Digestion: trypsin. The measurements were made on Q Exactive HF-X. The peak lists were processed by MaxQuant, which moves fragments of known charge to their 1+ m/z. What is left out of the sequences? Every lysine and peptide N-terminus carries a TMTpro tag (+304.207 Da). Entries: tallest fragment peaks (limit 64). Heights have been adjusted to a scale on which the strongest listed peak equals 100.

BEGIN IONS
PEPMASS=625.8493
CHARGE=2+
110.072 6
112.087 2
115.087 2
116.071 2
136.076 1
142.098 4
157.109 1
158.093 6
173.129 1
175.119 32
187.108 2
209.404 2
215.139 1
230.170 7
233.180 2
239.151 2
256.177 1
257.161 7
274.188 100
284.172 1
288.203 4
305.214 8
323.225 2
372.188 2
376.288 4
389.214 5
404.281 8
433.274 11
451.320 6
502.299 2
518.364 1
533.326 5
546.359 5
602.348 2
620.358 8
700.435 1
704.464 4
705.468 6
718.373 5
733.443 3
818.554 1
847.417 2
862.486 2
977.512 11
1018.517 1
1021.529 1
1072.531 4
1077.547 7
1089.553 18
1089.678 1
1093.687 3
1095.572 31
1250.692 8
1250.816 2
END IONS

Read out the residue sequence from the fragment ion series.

Taking the precursor at m/z 625.8493 with its charge of 2+, we get a neutral mass of 1249.684 Da.

For the y series, read from the C-terminus and start from water plus a proton (19.018):
y1 175.119: +156.101 = R
y2 274.188: +99.069 = V
y3 389.214: +115.026 = D
y ion 718.373: +329.159 = a gap (residues unknown)
y ion 847.417: +129.044 = E
Mass difference, last y ion to MH+: 403.27 = V with the terminal +304.21

b series, N-terminal end first, starting from the mass of a proton (1.007):
b1 404.281: +403.274 = V with the terminal +304.21
b2 533.326: +129.045 = E
b3 620.358: +87.032 = S
b4 733.443: +113.085 = L/I
b5 862.486: +129.043 = E
b6 977.512: +115.026 = D
Going from the last b ion to the whole peptide (MH+ minus water): 255.17 = possibly R + V (order not shown)

With a calculated mass of 1249.684 Da, VESIEDVR is the matched peptide. The steps do not tell L from I, so the letters chosen there are not shown by the ladders.

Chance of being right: 99%
Peak labels: 112.087 R-NH3 immonium, 157.109 y1-H2O, 158.093 y1-NH3, 175.119 y1, 256.177 y2-H2O, 257.161 y2-NH3, 274.188 y2, 305.214 tag ion, 372.188 y3-NH3, 376.288 a1, 389.214 y3, 404.281 b1, 533.326 b2, 602.348 b3-H2O, 620.358 b3, 718.373 y6, 733.443 b4, 847.417 y7, 862.486 b5, 977.512 b6, 1250.692 precursor